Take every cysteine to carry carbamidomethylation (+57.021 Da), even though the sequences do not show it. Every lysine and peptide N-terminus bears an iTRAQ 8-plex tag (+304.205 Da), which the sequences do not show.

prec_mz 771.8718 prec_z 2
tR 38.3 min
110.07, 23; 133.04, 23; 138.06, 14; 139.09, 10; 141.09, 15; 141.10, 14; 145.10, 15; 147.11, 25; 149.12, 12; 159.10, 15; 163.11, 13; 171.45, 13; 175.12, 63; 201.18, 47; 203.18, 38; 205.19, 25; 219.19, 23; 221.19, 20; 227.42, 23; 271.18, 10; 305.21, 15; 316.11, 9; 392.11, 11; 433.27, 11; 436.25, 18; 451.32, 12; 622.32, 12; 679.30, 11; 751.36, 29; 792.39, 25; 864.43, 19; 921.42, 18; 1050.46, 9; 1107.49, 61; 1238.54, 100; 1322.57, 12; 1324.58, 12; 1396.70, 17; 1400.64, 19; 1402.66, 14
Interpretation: MGEEICACIR
Reliability: 99%
Molecular formula: C55[13C]7H107N18[15N]O20S3
Theoretical neutral mass: 1541.7307 Da
Explained intensity: 36%
Bond coverage: 6 of 9
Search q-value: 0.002
Protein: Medium-chain acyl-CoA ligase ACSF2, mitochondrial (ACSF2, A0A8C2SDH4)
Protein positions: 582-591
Measured neutral mass: 1541.729 Da
Residues whose order the peaks leave open: C6-I9
Assignments:
- 133.04: imm(C(cam))
- 175.12: y1+
- 271.18: y2-NH3+
- 316.11: internal GEE
- 392.11: internal CAC
- 436.25: b1+
- 622.32: b3+
- 679.30: y5+
- 751.36: b4+
- 792.39: y6+
- 864.43: b5+
- 921.42: y7+
- 1050.46: y8+
- 1107.49: y9+

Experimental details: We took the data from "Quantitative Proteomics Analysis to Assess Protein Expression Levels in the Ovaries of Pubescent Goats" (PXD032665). This one is from Capra hircus. The sample: strain: Anhui white goat; material: ovary; itraq mix: prepubertal and pubertal ovaries. Protease: trypsin. Run on Q Exactive HF.